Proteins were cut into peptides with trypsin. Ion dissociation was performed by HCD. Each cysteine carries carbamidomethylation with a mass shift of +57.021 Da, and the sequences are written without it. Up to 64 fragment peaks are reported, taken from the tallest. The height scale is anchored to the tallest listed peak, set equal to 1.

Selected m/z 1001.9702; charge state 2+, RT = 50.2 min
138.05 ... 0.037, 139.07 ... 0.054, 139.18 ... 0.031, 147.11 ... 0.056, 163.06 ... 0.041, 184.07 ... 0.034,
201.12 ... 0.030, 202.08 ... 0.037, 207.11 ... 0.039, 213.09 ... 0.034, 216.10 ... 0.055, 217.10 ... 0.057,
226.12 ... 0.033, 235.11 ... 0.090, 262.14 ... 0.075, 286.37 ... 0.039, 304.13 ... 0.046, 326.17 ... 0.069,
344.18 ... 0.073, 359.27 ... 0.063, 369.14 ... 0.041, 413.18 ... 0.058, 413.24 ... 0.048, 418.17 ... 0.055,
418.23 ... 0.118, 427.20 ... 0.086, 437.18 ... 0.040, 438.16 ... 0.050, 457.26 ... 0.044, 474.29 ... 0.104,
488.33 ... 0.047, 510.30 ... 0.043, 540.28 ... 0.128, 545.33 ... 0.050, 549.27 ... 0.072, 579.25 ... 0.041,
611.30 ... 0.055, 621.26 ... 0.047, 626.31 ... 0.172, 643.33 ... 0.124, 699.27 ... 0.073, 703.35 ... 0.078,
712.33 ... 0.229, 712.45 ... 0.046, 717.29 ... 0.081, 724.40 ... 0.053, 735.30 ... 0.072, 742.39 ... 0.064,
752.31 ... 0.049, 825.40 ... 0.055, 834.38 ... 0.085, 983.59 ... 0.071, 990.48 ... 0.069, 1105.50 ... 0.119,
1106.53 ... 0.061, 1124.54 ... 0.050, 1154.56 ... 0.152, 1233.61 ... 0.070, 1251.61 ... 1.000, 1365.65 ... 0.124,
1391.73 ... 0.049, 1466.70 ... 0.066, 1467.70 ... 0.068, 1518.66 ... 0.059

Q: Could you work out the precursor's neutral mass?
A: A neutral mass of 2001.926 Da follows from (m/z − 1.00728) × 2.

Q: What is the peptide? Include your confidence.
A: {"FSSNTTNPPTMIYMGVDK": "99%"}

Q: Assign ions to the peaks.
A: 147.11 = y1; 184.07 = internal SN-H2O; 202.08 = internal SN; 207.11 = a2; 216.10 = internal NT; 217.10 = b2-H2O; 235.11 = b2; 262.14 = y2; 304.13 = b3-H2O; 344.18 = y3-NH3; 418.17 = b4-H2O; 418.23 = y4; 427.20 = internal PPTM; 540.28 = internal PPTMI; 549.27 = y5; 626.31 = y11++; 703.35 = internal PPTMIY; 712.33 = y6; 735.30 = b7-NH3; 752.31 = b7; 1154.56 = y10; 1233.61 = y11-H2O; 1251.61 = y11; 1365.65 = y12; 1466.70 = y13; 1467.70 = y13 isotope

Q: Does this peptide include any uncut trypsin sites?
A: No, none.